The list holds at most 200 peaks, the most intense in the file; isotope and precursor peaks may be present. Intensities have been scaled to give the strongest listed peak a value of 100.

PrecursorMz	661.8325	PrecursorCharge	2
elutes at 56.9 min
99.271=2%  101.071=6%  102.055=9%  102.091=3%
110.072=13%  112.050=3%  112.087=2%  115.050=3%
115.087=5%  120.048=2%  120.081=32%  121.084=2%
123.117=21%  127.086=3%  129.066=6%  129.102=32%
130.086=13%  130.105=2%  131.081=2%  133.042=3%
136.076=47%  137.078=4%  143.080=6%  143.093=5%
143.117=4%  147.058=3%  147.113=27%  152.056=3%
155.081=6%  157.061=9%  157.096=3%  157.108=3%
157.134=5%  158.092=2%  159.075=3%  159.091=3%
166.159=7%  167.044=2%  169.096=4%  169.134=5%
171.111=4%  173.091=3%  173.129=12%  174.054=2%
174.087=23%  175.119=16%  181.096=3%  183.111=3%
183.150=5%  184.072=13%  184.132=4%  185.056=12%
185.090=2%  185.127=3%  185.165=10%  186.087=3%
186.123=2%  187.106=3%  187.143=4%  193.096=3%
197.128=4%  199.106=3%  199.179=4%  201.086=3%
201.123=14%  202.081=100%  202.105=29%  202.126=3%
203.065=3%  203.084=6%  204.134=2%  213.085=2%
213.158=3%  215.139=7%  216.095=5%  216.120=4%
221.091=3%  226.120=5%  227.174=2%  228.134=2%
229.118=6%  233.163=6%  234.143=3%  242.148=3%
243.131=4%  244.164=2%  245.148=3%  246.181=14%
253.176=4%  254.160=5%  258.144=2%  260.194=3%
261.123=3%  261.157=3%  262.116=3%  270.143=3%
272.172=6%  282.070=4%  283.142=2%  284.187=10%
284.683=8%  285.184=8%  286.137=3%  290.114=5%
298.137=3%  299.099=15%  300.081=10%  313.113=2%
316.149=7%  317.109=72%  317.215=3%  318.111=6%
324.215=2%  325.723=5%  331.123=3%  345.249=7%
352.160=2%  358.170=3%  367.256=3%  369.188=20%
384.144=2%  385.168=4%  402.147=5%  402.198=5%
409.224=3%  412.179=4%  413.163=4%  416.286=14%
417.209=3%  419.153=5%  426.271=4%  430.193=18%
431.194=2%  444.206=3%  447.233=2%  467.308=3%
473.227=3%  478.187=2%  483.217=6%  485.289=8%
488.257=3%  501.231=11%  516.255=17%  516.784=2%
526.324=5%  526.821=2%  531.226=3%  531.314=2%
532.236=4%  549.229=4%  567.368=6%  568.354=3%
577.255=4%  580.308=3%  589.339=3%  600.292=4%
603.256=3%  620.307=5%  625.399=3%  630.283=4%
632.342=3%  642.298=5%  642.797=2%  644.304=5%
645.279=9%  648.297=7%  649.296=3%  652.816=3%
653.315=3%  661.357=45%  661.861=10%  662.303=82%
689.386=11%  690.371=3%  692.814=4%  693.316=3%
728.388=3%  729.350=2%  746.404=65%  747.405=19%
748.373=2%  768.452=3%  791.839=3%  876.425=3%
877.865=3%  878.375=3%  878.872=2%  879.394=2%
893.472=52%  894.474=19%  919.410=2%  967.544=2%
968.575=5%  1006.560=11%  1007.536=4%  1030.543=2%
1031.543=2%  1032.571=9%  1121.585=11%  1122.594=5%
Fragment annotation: int GG (115.050); immonium F (120.081); immonium F isotope (121.084); y(1)-H2O (129.102); y(1)-NH3 (130.086); y(1)-H2O isotope (130.105); int GT-CO (131.081); int AV-CO (143.117); y(1) (147.113); int GT (159.075); int AV (171.111); a(2) (174.087); b(2)-H2O (184.072); b(2)-NH3 (185.056); int DL-CO (201.123); b(2) (202.081); int DL-CO isotope (202.126); int SD (203.065); int GGT (216.095); int DL (229.118); y(2) (246.181); int FGG (262.116); b(3)-H2O (299.099); b(3)-NH3 (300.081); int SDL (316.149); b(3) (317.109); b(3) isotope (318.111); int GGTD (331.123); y(3) (345.249); a(4) (402.198); b(4)-H2O (412.179); b(4)-NH3 (413.163); y(4) (416.286); b(4) (430.193); b(4) isotope (431.194); y(5) (531.314); precursor-NH3²⁺ (653.315); y(7) (689.386); y(8)-H2O (728.388); y(8) (746.404); y(8) isotope (747.405); y(9) (893.472); y(9) isotope (894.474); y(10) (1006.560); y(11) (1121.585); y(11) isotope (1122.594)
Best hit: NSDLFGGTDAVVK [99%]
Modified residues: none | Formula: C57H91N15O21 | Share of listed intensity explained: 44% | Backbone bonds with an ion: 10 of 12 | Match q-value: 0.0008 | From protein: Coatomer subunit alpha (CPC23, D8LL95) | Location: 189-201 | Species: Ectocarpus siliculosus | Measured neutral mass: 1321.650 Da | Specificity: one end was not made by the enzyme

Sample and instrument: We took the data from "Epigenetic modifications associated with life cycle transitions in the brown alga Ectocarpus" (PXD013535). Species of origin: Ectocarpus siliculosus. Recorded for this sample: strain: Ec32; material: histones from isolated nuclei; extract: acid-extracted histones, SDS-PAGE gel band, protease digest. enzyme=trypsin. Setup: Q Exactive HF-X, HCD.